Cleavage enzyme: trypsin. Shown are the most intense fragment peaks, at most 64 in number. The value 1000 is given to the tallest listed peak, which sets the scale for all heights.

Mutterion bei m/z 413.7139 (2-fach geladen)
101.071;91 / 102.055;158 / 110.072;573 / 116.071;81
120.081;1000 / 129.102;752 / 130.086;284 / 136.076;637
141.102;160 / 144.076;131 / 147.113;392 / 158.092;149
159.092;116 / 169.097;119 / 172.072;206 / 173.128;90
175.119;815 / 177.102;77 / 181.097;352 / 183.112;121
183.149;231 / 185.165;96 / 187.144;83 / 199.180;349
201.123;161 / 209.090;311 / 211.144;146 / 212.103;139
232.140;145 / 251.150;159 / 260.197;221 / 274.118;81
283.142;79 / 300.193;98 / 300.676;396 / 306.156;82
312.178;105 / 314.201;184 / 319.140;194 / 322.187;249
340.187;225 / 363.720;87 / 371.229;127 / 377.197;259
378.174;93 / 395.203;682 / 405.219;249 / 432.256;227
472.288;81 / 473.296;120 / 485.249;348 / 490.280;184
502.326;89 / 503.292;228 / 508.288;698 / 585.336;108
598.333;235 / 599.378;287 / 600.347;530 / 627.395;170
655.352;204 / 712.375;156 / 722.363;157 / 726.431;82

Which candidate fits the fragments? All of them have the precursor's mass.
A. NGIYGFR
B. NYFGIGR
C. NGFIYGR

C (NGFIYGR). Totals of matched b and y ions: 5 for A, 3 for B and 8 for C.

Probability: 0.99
Explained peaks: y1 175.119 | y2 232.140 | y3 395.203 | y4 508.288 | y5 655.352 | y6 712.375 | b2 172.072 | b3 319.140 | y1-17 158.092 | y3-17 378.174 | y4-18 490.280 | a2 144.076 | imm(F) 120.081 | imm(Y) 136.076